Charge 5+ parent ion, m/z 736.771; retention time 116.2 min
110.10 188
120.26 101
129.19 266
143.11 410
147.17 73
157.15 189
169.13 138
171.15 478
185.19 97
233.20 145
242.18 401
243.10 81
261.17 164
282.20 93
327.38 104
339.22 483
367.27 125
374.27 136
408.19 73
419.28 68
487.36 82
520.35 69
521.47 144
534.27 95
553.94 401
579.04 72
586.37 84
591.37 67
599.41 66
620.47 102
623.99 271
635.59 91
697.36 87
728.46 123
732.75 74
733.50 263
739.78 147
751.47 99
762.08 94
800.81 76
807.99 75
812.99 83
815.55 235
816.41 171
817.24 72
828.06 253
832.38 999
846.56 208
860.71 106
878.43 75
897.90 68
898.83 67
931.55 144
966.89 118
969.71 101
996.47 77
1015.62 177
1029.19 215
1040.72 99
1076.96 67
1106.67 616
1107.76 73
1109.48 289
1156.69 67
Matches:
1. VAAIPALHDVSEFIHFAC[+57.0215]TSEDINNLSHALM[+15.9949]LK 99%
Calculated monoisotopic mass: 3678.8174 Da; Measured neutral mass: 3678.819 Da
Fragment matches: 147.17 is y1, 520.35 is y4, 591.37 is y5, 728.46 is y6, 815.55 is y7, 408.19 is y7^2+, 1156.69 is y10, 579.04 is y10^2+, 635.59 is y11^2+, 966.89 is y17^2+, 739.78 is y19^3+, 1015.62 is y26^3+, 1076.96 is y28^3+, 171.15 is b2, 242.18 is b3, 732.75 is b14^2+, 129.19 is y1-18, 143.11 is a2, 931.55 is y16^2+ or y24^3+, 1040.72 is y18^2+ or b19^2+, 1109.48 is y29^3+ or y19^2+, 733.50 is precursor-18^5+, 110.10 is imm(H), 120.26 is imm(F)

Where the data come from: Derived from Salmonella phage SPN3US. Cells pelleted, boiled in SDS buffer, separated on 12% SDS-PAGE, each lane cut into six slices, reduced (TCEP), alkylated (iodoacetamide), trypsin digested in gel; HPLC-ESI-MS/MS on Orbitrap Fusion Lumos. Sample conditions: material: cells; medium: M9CA medium with glucose. The proteins were cleaved with trypsin. Instrument: Orbitrap Fusion Lumos. MS2 resolution: low (0.5 m/z tolerance).